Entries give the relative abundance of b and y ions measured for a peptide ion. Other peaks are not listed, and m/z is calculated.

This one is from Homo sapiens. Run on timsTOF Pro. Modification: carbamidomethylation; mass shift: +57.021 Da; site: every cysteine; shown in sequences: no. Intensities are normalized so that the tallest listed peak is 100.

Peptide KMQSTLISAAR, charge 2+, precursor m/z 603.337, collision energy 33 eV
731.441 / 100 y7
818.473 / 100 y8
475.233 / 87 b4
404.225 / 54 y4
630.393 / 50 y6
517.309 / 48 y5
802.449 / 48 b7
946.532 / 43 y9

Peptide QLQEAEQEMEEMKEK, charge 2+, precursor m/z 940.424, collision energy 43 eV
276.155 / 100 y2
242.150 / 97 b2
404.250 / 69 y3
570.288 / 63 b5
535.291 / 50 y4
827.389 / 48 b7
1087.472 / 48 b9
370.208 / 43 b3
1053.459 / 43 y8
664.333 / 39 y5
1476.598 / 39 b12
793.376 / 38 y6
924.417 / 33 y7
499.251 / 28 b4
699.331 / 25 b6
1310.560 / 23 y10
1381.597 / 12 y11
1181.518 / 10 y9
956.432 / 9 b8

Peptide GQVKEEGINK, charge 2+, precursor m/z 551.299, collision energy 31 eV
817.441 / 100 y7
285.156 / 90 b3
542.293 / 89 b5
841.441 / 58 b8
916.510 / 58 y8
689.346 / 54 y6
728.357 / 52 b7
560.304 / 35 y5
431.261 / 32 y4
671.336 / 28 b6
374.240 / 16 y3

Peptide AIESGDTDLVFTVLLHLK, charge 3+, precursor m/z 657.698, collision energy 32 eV
623.424 / 100 y5
970.608 / 69 y8
722.492 / 48 y6
902.410 / 37 b9
510.340 / 34 y4
823.540 / 18 y7
397.256 / 16 y3
1069.677 / 16 y9
1297.788 / 16 y11

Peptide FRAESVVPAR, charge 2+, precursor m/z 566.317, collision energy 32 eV
757.420 / 100 y7
304.177 / 97 b2
591.289 / 93 b5
628.378 / 93 y6
789.425 / 82 b7
442.277 / 73 y4
541.346 / 73 y5
343.209 / 59 y3
504.257 / 58 b4
690.357 / 52 b6
828.457 / 35 y8
957.515 / 25 b9

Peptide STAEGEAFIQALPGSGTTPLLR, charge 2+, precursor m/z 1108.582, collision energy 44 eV
998.563 / 100 y10
646.268 / 91 b7
498.340 / 87 y4
1218.600 / 71 b12
1105.516 / 59 b11
1570.895 / 51 y15
901.510 / 50 y9
575.231 / 49 b6
599.388 / 35 y5
1034.479 / 35 b10
389.167 / 35 b4
906.420 / 35 b9
1182.684 / 34 y12
757.457 / 28 y7
1111.647 / 20 y11
700.435 / 18 y6
1459.706 / 17 b15
793.336 / 17 b8
1423.827 / 17 y14
1310.743 / 9 y13
288.203 / 9 y2

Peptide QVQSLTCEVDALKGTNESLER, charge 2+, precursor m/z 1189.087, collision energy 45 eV
304.162 / 100 y2
657.357 / 98 b6
848.411 / 71 y7
946.430 / 42 b8
443.225 / 40 b4
905.432 / 39 y8
1033.527 / 37 y9
747.363 / 23 y6
1217.648 / 16 y11